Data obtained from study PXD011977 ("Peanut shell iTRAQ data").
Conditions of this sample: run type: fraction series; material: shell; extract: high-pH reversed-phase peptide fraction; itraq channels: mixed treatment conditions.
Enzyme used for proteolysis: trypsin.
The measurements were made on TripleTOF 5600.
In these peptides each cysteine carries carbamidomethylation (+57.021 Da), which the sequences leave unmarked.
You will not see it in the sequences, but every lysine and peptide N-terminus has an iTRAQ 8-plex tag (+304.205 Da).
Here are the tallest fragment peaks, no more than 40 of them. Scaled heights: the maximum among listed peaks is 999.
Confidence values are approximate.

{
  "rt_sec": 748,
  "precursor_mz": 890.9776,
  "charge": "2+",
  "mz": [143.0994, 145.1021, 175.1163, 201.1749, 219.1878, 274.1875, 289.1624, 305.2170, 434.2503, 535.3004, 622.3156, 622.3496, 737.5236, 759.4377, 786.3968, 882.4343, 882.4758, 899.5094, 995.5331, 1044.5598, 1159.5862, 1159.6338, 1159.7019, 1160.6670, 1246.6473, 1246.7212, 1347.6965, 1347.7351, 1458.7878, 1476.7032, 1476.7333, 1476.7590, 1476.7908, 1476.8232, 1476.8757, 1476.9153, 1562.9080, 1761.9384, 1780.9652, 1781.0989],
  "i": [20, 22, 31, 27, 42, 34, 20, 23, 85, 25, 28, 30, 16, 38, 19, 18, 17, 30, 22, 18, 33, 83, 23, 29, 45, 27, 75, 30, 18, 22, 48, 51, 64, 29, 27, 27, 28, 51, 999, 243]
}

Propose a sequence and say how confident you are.
ETSPYLGGGQVVGGR (high)

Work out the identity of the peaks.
{"b1": 434.2503, "y12": 1159.6338, "y14": 1347.6965, "y13": 1246.6473, "y1": 175.1163, "y10": 899.5094, "b2": 535.3004, "b6": 995.5331, "y3": 289.1624, "b5": 882.4343, "precursor-NH3++": 882.4758}